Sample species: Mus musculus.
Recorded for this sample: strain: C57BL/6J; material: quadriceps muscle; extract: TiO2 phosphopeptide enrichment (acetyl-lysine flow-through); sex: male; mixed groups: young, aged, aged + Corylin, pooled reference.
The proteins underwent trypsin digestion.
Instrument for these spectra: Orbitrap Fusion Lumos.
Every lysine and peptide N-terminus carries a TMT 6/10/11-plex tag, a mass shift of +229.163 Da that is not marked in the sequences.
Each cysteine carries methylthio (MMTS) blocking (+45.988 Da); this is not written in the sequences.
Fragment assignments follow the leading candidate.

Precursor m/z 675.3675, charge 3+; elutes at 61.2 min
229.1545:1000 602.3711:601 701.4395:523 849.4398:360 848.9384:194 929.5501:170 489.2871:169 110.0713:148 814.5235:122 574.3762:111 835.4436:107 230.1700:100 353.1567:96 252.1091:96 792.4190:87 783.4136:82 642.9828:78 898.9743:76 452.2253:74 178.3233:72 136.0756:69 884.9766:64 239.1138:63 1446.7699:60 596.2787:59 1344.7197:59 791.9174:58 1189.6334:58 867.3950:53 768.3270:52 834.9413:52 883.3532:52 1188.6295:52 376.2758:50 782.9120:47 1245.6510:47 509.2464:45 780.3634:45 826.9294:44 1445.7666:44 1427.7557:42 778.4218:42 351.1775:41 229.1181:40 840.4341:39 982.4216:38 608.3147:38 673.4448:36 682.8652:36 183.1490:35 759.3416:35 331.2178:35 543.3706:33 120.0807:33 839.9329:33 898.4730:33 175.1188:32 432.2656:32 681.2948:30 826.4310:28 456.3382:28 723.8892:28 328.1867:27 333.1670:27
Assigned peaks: 229.15 [y2 +PI], 331.22 [b1 +T], 432.27 [b2 +T], 489.29 [b3 +G], 602.37 [b4 +I], 701.44 [b5 +V], 814.52 [b6 +L], 929.55 [b7 +D], 1188.63 [b10 +SGD], 1245.65 [b11 +G], 1344.72 [b12 +V], 1445.77 [b13 +T], 791.92 [b14++ +H], 848.94 [b15++ +N], 898.47 [b16++ +V], 1427.76 [b13-H2O], 782.91 [b14-H2O++], 839.93 [b15-H2O++], 574.38 [a4], 673.44 [a5], 229.12 [LD internal], 239.11 [TH internal], 252.11 [HN internal], 328.19 [VLD internal], 351.18 [HNV internal], 353.16 [THN internal], 452.23 [VTHN internal], 110.07 [immonium H], 230.17 [intact tag], 783.41 [b14-H2O++ 13C], 792.42 [b14++ 13C], 840.43 [b15-H2O++ 13C], 849.44 [b15++ 13C], 1189.63 [b10 13C], 1446.77 [b13 13C]
Top hit: TTGIVLDSGDGVTHNVPI, secure, 99%
Molecular formula: C85[13C]4H147N22[15N]O30 | Calculated monoisotopic mass: 2023.0789 Da | Precursor error: +0.9 ppm | Explained intensity: 78% | Bonds covered: 14 of 17 | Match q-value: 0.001 | Peptide ends: one end was not made by the enzyme